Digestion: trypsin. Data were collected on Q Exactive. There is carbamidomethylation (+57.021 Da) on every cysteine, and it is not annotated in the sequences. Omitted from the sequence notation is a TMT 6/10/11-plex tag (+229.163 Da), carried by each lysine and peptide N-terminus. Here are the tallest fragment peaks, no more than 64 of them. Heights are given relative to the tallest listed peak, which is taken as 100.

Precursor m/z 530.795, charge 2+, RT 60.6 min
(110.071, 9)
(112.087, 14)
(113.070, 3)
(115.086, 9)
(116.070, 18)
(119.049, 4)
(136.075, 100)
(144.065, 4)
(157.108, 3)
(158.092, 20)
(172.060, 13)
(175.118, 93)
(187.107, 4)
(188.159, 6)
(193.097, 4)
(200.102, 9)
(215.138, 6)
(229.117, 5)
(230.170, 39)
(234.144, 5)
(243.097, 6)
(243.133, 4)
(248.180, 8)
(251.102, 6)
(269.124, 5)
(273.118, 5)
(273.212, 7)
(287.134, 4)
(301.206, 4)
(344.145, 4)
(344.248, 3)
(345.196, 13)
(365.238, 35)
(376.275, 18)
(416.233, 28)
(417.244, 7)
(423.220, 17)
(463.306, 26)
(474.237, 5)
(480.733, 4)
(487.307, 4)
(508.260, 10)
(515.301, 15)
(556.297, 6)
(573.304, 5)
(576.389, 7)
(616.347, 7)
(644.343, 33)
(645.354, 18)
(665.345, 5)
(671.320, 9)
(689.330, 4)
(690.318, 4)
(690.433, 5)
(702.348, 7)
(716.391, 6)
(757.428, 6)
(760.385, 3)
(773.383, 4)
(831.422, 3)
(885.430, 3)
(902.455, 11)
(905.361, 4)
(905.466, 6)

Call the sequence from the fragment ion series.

The uncharged mass of the precursor at m/z 530.795 (2+) is 1059.575 Da.

Starting from water plus a proton (19.018), the y series reads from the C-terminus:
y1 175.118: +156.100 = R
y3 417.244: +242.126 = tentatively E + L/I, order unknown
y5 645.354: +228.110 = tentatively D + L/I, or E + V, or M + P, order unknown
y6 760.385: +115.031 = D
Intact peptide (MH+) less the final y ion: 300.20 = A with the terminal +229.16

Reading from the N-terminal end, the b series starts at a proton (1.007):
b1 301.206: +300.199 = A with the terminal +229.16
b2 416.233: +115.027 = D
b3 515.301: +99.068 = V
b4 644.343: +129.042 = E
b5 757.428: +113.085 = L/I
Mass difference, last b ion to MH+ minus H2O: 285.14 = tentatively E + R, or V + W, order unknown

Joining the ladders at b 757.428 and y 175.118: 129.04 = E

The matched peptide is ADVELER, calculated mass 1059.576 Da. Caveat: nothing in these steps tells L from I.

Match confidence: high, 99%
Identified fragments:
- imm(R-NH3), 112.087
- y1-H2O, 157.108
- y1-NH3, 158.092
- y1, 175.118
- whole tag, 230.170
- a1, 273.212
- y2-NH3, 287.134
- b1, 301.206
- internal DVE, 344.145
- b2, 416.233
- y3, 417.244
- a3, 487.307
- b3, 515.301
- a4, 616.347
- b4, 644.343
- y5, 645.354
- b5, 757.428
- y6, 760.385